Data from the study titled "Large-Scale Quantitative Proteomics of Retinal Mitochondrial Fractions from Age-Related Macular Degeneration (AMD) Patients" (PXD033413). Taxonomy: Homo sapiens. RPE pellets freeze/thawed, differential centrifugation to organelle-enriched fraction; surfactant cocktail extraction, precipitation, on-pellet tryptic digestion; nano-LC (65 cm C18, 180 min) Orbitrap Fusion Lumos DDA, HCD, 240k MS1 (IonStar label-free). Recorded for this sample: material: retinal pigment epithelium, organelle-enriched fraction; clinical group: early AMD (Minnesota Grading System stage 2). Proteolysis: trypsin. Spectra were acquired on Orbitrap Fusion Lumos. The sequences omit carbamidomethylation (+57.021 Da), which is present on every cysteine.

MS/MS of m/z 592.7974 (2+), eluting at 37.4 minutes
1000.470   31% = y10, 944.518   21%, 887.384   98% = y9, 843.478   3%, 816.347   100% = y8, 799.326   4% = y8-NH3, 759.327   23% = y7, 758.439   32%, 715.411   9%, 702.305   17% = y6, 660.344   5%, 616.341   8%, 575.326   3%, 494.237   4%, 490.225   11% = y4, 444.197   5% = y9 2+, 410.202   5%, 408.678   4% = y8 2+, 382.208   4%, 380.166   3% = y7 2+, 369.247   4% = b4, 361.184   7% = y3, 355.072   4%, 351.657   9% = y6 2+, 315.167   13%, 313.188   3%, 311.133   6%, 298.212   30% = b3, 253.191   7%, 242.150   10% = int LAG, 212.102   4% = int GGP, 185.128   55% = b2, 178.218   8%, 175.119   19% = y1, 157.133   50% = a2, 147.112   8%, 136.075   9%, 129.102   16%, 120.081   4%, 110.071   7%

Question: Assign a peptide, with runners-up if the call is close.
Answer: ALLAGGPDEADR
Est. probability: 99%
Alternative assignments: none

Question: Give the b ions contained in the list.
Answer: b2, b3 and b4.

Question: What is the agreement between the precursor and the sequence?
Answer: Calculated m/z: 592.7989; error: -2.6 ppm.

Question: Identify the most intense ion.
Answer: The peak at m/z 816.347 is the ion y8, which here means the last 8 residues (GGPDEADR), charge 1+.

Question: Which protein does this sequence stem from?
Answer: Lysosomal dipeptide transporter MFSD1 (MFSD1, Q9H3U5), residues 10 to 21.